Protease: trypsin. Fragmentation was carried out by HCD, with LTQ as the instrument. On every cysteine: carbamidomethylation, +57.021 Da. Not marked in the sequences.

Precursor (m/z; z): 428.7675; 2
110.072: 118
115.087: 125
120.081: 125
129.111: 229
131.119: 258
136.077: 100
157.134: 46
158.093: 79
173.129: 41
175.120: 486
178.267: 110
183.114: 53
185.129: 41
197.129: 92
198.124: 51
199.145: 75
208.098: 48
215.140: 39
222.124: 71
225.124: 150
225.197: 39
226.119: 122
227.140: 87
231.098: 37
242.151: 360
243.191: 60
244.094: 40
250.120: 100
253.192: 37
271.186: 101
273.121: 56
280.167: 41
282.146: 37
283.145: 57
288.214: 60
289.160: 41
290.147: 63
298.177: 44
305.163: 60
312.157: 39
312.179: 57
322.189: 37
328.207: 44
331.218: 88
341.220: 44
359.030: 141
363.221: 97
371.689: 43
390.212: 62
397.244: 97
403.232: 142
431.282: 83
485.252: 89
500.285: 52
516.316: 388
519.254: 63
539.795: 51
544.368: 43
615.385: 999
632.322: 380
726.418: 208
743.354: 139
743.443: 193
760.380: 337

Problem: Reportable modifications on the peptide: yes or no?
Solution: No modifications to list.

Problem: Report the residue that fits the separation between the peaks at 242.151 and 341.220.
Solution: Peak-to-peak difference 99.069; matches valine (V), residue mass 99.068.

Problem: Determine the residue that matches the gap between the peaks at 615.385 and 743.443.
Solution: A residue mass of 128.059, that of glutamine (Q), matches the observed gap of 128.058.

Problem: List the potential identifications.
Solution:
- LQVLLDR, fairly confident, 90%

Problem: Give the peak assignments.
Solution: 615.39: y5 | 175.12: y1 | 516.32: y4 | 242.15: b2 | 726.42: y6-NH3 | 743.44: y6 | 225.12: b2-NH3 | 403.23: y3 | 363.22: y6-H2O 2+ | 158.09: y1-NH3 | 290.15: y2 | 273.12: y2-NH3 | 341.22: b3

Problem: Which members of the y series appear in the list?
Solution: y1, y2, y3, y4, y5 and y6.

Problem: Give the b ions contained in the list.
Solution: b2 and b3.